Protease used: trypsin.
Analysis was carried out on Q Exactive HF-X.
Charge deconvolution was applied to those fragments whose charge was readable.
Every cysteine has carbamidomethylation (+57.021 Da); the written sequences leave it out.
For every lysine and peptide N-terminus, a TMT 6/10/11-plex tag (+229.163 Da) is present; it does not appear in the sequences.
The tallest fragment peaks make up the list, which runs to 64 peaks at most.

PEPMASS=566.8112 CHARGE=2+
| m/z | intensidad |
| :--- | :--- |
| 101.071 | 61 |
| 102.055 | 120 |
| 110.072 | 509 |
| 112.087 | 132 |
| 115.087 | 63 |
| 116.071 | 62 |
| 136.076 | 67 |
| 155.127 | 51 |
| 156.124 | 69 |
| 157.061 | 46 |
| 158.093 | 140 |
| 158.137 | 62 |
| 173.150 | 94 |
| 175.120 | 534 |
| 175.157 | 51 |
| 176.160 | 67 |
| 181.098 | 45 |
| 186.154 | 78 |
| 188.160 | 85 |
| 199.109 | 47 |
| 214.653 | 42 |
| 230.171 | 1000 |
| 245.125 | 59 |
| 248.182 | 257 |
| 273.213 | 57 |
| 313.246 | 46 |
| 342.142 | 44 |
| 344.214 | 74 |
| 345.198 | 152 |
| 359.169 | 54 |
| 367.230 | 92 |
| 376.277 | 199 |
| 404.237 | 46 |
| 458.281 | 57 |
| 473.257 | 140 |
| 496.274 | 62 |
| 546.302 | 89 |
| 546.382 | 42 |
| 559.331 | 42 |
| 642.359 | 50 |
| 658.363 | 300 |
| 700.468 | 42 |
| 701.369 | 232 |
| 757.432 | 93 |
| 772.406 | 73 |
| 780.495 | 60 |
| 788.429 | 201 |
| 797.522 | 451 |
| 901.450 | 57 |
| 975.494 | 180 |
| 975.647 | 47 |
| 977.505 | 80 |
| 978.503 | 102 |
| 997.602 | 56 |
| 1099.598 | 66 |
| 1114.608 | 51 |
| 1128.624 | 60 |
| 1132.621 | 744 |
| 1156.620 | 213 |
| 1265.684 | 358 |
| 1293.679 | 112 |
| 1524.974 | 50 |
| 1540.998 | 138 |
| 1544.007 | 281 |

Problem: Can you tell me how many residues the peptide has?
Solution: Residue count: 8.

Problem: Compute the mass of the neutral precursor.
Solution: Applying (m/z − 1.00728) × 2 yields 1131.608 Da.

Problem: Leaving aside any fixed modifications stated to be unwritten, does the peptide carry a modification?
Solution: No modification to report.

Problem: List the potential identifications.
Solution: DLEAVNSR
Certainty: secure

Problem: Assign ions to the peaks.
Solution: immonium E (102.055), immonium R-NH3 (112.087), y1-NH3 (158.093), y1 (175.120), intact tag (230.171), y2-NH3 (245.125), b1 (345.198), y3-NH3 (359.169), b2 (458.281), y5 (546.302), a3 (559.331), b4 (658.363), b5 (757.432), y7 (788.429), parent (1132.621)

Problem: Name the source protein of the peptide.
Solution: Coiled-coil domain-containing protein 167 (CCDC167, Q9P0B6), residues 28 to 35.

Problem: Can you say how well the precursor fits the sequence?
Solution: That is an error of -0.7 ppm, since the calculated m/z is 566.8116.

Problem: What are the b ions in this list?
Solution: b1, b2, b4 and b5.

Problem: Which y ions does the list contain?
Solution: y1, y5 and y7.